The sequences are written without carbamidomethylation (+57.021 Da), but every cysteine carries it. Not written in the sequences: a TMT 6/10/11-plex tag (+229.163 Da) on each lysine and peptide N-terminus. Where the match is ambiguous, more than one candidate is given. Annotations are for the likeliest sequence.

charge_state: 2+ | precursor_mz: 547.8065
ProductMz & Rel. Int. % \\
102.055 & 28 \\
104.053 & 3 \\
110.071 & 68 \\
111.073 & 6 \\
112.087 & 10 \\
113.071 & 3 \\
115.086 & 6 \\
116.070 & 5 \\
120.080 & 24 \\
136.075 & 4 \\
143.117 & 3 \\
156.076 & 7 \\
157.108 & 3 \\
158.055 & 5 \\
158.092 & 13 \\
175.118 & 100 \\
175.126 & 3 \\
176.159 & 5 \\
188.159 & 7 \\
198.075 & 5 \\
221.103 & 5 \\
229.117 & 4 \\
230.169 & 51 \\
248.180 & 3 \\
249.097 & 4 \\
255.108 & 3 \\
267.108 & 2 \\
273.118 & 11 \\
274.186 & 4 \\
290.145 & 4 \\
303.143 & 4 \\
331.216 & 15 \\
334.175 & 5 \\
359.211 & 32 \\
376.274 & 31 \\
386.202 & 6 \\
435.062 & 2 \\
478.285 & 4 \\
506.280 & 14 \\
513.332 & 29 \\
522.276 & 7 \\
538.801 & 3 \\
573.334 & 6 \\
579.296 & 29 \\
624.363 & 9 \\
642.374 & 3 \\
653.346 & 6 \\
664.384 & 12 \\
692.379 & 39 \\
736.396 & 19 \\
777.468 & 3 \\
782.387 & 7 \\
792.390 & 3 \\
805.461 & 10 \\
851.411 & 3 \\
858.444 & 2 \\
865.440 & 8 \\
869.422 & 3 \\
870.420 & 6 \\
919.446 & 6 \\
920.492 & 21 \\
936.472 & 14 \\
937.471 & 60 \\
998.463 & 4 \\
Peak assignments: 102.06: imm. E, 112.09: imm. R-NH3, 136.08: imm. Y, 157.11: y1-H2O, 158.09: y1-NH3, 175.12: y1, 230.17: whole tag, 273.12: y2-NH3, 290.15: y2, 331.22: a1, 334.18: int(YGL), 359.21: b1, 386.20: y3-NH3, 522.28: b2, 538.80: prec-H2O²⁺, 573.33: y5, 579.30: b3, 664.38: a4, 692.38: b4, 736.40: y6, 777.47: a5, 805.46: b5, 920.49: b6
Suggested sequence: EYGLLDR
Posterior probability: 95%
Modifications: only the fixed ones | Mass error: +1.3 ppm | Share of listed intensity explained: 52% | Cleavages seen: 6 of 6 | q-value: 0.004 | Taxon: Nematostella vectensis | Observed mass: 1093.598 Da | Order not fixed by the main ion series: none

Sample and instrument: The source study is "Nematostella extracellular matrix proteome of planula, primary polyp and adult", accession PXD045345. The sample comes from Nematostella vectensis. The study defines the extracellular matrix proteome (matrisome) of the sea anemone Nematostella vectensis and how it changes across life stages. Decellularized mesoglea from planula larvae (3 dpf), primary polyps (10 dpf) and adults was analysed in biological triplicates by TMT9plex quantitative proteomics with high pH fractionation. Peptides were produced with trypsin as the protease. Which instrument? Q Exactive.